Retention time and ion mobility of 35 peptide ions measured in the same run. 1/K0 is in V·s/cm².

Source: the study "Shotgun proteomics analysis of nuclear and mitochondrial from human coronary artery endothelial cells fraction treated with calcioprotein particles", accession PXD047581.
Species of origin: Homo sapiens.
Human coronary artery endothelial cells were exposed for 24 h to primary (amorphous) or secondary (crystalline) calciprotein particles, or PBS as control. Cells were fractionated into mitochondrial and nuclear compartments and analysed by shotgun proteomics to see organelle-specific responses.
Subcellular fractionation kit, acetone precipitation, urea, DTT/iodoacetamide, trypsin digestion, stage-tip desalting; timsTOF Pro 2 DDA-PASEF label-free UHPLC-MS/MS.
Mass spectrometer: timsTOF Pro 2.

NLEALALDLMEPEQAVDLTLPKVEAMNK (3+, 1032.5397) RT 52.4 min; 1/K0 = 1.077
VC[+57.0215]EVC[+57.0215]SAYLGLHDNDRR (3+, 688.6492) RT 18.3 min; 1/K0 = 0.943
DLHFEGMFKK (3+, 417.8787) RT 23.2 min; 1/K0 = 0.721
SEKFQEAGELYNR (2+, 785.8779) RT 15.2 min; 1/K0 = 1.011
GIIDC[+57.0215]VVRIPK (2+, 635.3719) RT 32.8 min; 1/K0 = 0.956
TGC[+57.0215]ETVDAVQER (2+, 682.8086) RT 11.2 min; 1/K0 = 0.949
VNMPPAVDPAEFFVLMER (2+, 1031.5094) RT 52.9 min; 1/K0 = 1.170
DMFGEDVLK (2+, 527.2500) RT 33.5 min; 1/K0 = 0.849
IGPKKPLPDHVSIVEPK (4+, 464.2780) RT 18.1 min; 1/K0 = 0.843
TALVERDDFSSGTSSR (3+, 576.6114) RT 14.6 min; 1/K0 = 0.818
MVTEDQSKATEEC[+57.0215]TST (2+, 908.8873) RT 10.3 min; 1/K0 = 1.054
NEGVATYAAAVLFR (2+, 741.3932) RT 43.6 min; 1/K0 = 1.090
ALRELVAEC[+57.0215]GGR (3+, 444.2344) RT 14.1 min; 1/K0 = 0.750
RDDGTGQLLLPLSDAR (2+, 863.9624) RT 33.7 min; 1/K0 = 1.078
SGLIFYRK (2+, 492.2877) RT 16.5 min; 1/K0 = 0.855
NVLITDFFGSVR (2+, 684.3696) RT 47.2 min; 1/K0 = 0.950
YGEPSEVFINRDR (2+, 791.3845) RT 19.5 min; 1/K0 = 1.029
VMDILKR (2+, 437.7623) RT 15.2 min; 1/K0 = 0.770
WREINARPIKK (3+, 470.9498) RT 8.8 min; 1/K0 = 0.768
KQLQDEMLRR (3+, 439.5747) RT 10.1 min; 1/K0 = 0.731
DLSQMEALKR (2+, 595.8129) RT 18.2 min; 1/K0 = 0.928
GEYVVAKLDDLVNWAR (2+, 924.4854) RT 45.2 min; 1/K0 = 1.164
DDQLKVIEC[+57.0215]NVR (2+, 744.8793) RT 22.3 min; 1/K0 = 1.044
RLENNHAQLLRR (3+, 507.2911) RT 7.9 min; 1/K0 = 0.819
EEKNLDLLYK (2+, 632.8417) RT 20.1 min; 1/K0 = 0.931
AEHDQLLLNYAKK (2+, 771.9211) RT 15.8 min; 1/K0 = 1.059
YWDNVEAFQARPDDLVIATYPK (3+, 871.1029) RT 43.8 min; 1/K0 = 0.978
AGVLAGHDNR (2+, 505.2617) RT 7.4 min; 1/K0 = 0.843
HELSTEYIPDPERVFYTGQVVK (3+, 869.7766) RT 39.4 min; 1/K0 = 0.980
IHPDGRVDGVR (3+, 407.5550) RT 8.2 min; 1/K0 = 0.757
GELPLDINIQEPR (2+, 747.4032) RT 39.5 min; 1/K0 = 1.004
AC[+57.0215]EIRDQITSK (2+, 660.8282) RT 10.0 min; 1/K0 = 0.931
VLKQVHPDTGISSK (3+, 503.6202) RT 9.3 min; 1/K0 = 0.841
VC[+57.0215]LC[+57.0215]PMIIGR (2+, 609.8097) RT 33.9 min; 1/K0 = 0.909
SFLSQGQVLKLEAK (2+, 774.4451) RT 29.7 min; 1/K0 = 1.107